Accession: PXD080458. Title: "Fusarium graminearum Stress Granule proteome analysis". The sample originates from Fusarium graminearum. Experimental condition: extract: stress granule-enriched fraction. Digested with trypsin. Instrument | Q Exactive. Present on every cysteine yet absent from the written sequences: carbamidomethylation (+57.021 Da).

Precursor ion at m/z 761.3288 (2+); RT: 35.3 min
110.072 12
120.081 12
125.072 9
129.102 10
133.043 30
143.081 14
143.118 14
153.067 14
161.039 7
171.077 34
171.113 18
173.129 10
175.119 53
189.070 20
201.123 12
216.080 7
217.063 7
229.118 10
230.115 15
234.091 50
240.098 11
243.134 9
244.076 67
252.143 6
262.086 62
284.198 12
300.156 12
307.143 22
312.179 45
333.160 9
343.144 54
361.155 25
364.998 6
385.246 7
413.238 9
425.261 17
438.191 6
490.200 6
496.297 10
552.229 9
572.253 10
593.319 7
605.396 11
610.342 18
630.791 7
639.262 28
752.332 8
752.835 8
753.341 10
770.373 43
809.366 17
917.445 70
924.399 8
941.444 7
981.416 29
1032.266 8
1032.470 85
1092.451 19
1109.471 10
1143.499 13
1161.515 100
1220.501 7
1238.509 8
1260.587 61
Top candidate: CTVEDFCNAIHR
Certainty: near certain
Modifications: only the fixed ones | Calculated monoisotopic mass: 1520.6500 Da | Precursor mass error: -4.6 ppm | Share of listed intensity explained: 68% | Bonds covered: 10 of 11 | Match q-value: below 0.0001 | Organism: Gibberella zeae | Precursor neutral mass: 1520.643 Da | Order not fixed by the main ion series: C1-T2
Fragment matches: imm(H) 110.072, imm(F) 120.081, a1 133.043, internal TV-CO 173.129, y1 175.119, internal TV 201.123, internal VE 229.118, a2 234.091, b2-H2O 244.076, b2 262.086, y2 312.179, a3 333.160, b3-H2O 343.144, b3 361.155, y3 425.261, b4 490.200, y4 496.297, y9-H2O++ 572.253, y5-NH3 593.319, y5 610.342, y10++ 630.791, p-H2O++ 752.332, p-H2O++ 13C 752.835, y6-NH3 753.341, y6 770.373, y7 917.445, y8 1032.470, y9-H2O 1143.499, y9 1161.515, y10 1260.587
Probably co-isolated: LGIEQGDGISNMCK [z=2] - b2 171.113, b3 284.198, y2 307.143, b4 413.238, y4 552.229, y5 639.262, y7 809.366, y8 924.399, y9 981.416, y10 1109.471, y11 1238.509